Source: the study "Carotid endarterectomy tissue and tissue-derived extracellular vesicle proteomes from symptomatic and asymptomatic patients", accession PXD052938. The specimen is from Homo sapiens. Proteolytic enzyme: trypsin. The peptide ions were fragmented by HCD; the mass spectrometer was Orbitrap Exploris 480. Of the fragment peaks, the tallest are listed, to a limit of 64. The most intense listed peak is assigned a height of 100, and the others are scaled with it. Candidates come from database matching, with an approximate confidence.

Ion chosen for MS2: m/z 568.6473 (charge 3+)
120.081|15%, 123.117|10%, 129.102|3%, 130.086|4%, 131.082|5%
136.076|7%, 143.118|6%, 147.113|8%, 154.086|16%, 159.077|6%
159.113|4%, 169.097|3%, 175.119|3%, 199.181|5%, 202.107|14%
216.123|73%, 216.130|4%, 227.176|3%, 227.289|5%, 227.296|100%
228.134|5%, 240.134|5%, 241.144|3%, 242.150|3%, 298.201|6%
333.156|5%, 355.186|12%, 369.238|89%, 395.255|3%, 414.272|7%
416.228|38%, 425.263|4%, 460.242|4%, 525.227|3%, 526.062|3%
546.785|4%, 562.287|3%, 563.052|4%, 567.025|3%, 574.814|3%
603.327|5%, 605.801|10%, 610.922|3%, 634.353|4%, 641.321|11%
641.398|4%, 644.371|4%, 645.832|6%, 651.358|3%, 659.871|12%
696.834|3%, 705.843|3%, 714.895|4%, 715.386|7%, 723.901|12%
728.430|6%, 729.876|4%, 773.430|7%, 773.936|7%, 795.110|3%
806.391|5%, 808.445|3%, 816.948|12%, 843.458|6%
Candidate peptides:
1. ASVQLLVQDSLNPAVK, carrying a sodium ion in place of a proton (+21.982 Da) at an undetermined site | 90%
From protein: Integrin alpha-IIb (ITGA2B, P08514)
Protein positions: 487-502
Observed mass: 1702.920 Da
Annotated peaks: 147.113 [y1], 159.113 [y3++], 414.272 [y4], 641.398 [y6], 728.430 [y7], 546.785 [y10++], 603.327 [y11++], 659.871 [y12++], 723.901 [y13++], 773.430 [y14++], 816.948 [y15++], 159.077 [b2], 129.102 [y1-H2O], 130.086 [y1-NH3], 651.358 [y12-NH3++], 714.895 [y13-H2O++], 715.386 [y13-NH3++], 240.134 [b3-H2O], 131.082 [a2], 773.936 [y14++ iso1]